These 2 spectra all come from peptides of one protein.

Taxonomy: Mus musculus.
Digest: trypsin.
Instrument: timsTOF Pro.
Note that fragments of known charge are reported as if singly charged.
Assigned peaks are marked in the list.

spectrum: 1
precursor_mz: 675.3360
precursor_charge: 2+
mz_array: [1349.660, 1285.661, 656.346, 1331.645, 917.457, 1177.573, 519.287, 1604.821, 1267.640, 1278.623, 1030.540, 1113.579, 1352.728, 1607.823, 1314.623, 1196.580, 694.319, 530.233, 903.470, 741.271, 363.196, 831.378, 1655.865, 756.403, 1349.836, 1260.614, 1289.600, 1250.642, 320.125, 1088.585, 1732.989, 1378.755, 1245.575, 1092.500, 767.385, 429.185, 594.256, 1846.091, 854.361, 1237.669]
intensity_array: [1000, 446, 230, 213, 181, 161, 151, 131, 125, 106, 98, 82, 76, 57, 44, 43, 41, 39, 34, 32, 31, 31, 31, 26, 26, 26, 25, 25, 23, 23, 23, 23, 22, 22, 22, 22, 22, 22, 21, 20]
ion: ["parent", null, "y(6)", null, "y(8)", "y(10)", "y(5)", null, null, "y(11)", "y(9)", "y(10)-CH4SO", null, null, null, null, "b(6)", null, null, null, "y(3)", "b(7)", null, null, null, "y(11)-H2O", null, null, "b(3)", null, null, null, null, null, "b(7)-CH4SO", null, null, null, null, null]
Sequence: ATM[Oxidation]LNFHGVSTR [99%]

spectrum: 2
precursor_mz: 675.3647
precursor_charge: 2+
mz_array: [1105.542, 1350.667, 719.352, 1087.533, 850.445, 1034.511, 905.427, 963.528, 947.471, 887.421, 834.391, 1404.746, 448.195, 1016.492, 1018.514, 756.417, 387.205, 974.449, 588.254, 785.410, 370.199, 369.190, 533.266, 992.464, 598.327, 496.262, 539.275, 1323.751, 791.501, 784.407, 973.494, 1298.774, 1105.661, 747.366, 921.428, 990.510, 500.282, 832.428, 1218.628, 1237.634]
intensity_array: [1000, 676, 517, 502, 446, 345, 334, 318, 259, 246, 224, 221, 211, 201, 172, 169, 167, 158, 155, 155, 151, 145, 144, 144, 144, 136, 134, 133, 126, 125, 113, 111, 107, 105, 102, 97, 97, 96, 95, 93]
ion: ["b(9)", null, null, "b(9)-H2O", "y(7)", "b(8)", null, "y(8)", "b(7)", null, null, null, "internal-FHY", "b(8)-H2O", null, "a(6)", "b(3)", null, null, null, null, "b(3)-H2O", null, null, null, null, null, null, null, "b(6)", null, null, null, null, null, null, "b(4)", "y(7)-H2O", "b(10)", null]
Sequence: ISWLFHYSALL [99%]

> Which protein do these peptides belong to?
L-threonine 3-dehydrogenase, mitochondrial (Tdh, Q8K3F7).

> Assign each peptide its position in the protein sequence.
ISWLFHYSALL (122-132), ATMLNFHGVSTR (357-368).

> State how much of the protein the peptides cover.
6% coverage, from 23 of 373 residues.